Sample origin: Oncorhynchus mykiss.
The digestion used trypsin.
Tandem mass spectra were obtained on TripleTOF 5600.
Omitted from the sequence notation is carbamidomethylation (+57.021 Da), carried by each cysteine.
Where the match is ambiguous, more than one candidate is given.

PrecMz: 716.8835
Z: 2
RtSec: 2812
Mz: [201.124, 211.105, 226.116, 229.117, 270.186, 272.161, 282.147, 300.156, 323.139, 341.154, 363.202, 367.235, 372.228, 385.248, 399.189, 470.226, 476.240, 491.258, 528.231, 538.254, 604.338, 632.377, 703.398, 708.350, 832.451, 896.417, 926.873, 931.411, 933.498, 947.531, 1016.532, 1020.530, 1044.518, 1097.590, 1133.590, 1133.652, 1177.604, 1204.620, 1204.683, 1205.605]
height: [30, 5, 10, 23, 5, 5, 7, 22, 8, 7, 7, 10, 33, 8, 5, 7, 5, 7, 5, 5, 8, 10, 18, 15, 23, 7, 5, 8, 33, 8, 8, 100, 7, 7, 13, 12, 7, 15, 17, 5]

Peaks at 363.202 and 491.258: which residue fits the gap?
With a residue mass of 128.059, glutamine (Q) matches the gap of 128.056.

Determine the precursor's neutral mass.
Taking the proton mass 1.00728 off the m/z and then multiplying by 2 gives 1431.752 Da.

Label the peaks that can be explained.
* 363.202 = y3 +TSR
* 491.258 = y4 +Q
* 604.338 = y5 +I
* 703.398 = y6 +V
* 832.451 = y7 +E
* 933.498 = y8 +T
* 1020.530 = y9 +S
* 229.117 = b2 +EV
* 300.156 = b3 +A
* 211.105 = b2-18
* 282.147 = b3-18
* 201.124 = a2
* 272.161 = a3

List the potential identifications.
  EVAISTEVIQTSR - 99%

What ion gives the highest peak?
m/z 1020.530 is due to y9, that is, the last 9 residues (STEVIQTSR), charge 1+.

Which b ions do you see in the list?
b2 and b3.

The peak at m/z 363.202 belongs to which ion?
The ion y3 accounts for m/z 363.202: the last 3 residues (TSR), charge 1+.

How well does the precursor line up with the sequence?
Compared with the calculated m/z (716.8857), the error amounts to -3.1 ppm.